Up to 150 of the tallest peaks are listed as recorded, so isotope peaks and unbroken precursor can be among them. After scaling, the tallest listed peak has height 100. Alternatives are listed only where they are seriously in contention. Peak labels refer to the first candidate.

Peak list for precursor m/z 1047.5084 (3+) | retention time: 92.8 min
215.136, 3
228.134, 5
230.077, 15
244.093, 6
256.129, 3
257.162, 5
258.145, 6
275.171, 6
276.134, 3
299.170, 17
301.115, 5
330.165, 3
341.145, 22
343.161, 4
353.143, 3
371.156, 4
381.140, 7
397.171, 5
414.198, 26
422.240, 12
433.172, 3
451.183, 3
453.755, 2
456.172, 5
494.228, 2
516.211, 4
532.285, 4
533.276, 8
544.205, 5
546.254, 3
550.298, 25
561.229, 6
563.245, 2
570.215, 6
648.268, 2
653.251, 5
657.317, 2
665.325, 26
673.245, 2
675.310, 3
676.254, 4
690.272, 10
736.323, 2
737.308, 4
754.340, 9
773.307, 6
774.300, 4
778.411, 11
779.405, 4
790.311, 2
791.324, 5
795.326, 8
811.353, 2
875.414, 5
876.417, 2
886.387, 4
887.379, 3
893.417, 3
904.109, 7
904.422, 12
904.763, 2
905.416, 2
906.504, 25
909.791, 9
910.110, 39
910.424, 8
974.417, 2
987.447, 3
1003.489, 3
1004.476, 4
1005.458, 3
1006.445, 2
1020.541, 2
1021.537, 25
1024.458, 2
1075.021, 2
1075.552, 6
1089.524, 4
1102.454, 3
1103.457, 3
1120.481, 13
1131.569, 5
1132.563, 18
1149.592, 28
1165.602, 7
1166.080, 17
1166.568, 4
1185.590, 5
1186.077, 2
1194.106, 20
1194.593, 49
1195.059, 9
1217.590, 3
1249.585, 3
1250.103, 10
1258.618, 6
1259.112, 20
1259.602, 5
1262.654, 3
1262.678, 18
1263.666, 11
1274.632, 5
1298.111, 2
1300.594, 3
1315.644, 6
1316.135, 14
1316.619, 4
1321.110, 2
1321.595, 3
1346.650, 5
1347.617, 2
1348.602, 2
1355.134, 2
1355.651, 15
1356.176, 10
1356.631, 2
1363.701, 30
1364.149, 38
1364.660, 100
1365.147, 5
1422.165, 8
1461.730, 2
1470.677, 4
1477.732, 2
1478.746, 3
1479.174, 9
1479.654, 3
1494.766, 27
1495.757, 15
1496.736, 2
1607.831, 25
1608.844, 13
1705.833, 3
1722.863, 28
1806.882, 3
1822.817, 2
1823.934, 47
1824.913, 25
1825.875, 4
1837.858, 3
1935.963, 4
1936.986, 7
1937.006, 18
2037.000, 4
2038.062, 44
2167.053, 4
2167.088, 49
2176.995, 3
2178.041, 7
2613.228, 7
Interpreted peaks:
| m/z | ion |
|---|---|
| 275.171 | y_2 +QK |
| 422.240 | y_3 +F |
| 550.298 | y_4 +Q |
| 665.325 | y_5 +D |
| 778.411 | y_6 +I |
| 906.504 | y_7 +K |
| 453.755 | y_7(2+) |
| 1021.537 | y_8 +D |
| 1149.592 | y_9 +Q |
| 1262.678 | y_10 +L |
| 1363.701 | y_11 +T |
| 1494.766 | y_12 +M |
| 1607.831 | y_13 +L |
| 1722.863 | y_14 +D |
| 1823.934 | y_15 +T |
| 1937.006 | y_16 +I |
| 2038.062 | y_17 +T |
| 2167.088 | y_18 +E |
| 1165.602 | y_19(2+) +Y |
| 1194.106 | y_20(2+) +G |
| 1258.618 | y_21(2+) +E |
| 1315.644 | y_22(2+) +N |
| 1364.149 | y_23(2+) +P |
| 299.170 | b_3 +AIN |
| 414.198 | b_4 +D |
| 754.340 | b_7 +PNE |
| 811.353 | b_8 +G |
| 974.417 | b_9 +Y |
| 257.162 | y_2-18 |
| 258.145 | y_2-17 |
| 532.285 | y_4-18 |
| 533.276 | y_4-17 |
| 1131.569 | y_9-18 |
| 1132.563 | y_9-17 |
| 1477.732 | y_12-17 |
| 1705.833 | y_14-17 |
| 1806.882 | y_15-17 |
| 1075.552 | y_18-17(2+) |
| 1185.590 | y_20-17(2+) |
| 1250.103 | y_21-17(2+) |
| 2613.228 | y_22-17 |
| 1355.134 | y_23-18(2+) |
| 1355.651 | y_23-17(2+) |
| 397.171 | b_4-17 |
| 494.228 | b_5-17 |
| 736.323 | b_7-18 |
| 737.308 | b_7-17 |
| 1300.594 | b_12-17 |
| 228.134 | internal IN |
| 230.077 | internal ND |
| 244.093 | internal NE |
| 276.134 | internal QF |
| 301.115 | internal NEG |
| 330.165 | internal ITD |
| 341.145 | internal PNE |
| 343.161 | internal IND |
| 451.183 | internal GYET |
| 456.172 | internal DPNE |
| 561.229 | internal PNEGY |
| 690.272 | internal PNEGYE |
| 1316.135 | y_22(2+) 13C |
| 1364.660 | y_23(2+) 13C |
| 1478.746 | y_12-17 13C |
| 1495.757 | y_12 13C |
| 1608.844 | y_13 13C |
Proposed sequence: AINDPNEGYETITDLMTLQDKIDQFQK 99%
Modifications: none; Molecular formula: C136H214N34O49S; Monoisotopic mass: 3139.5020 Da; Precursor error: +0.4 ppm; Share of listed intensity explained: 66%; Cleavages seen: 23 of 26; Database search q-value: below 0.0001; From protein: Cytoskeleton assembly control protein SLA2 (SMACR_05400, A0A8S8ZMF4); Protein positions: 150-176; Organism: Sordaria macrospora; Precursor neutral mass: 3139.503 Da; Order taken from the database: A1-N3, Q26-K27

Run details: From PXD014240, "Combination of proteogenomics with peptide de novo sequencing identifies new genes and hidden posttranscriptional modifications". The biological material was derived from Sordaria macrospora. Sample details: strain: R19027 (wild type); genotype: wild type; genome: PRJNA391581; material: mycelium; time: 7 days; medium: BMM liquid medium; method: trypsin digestion, pH 8. Digestion: trypsin.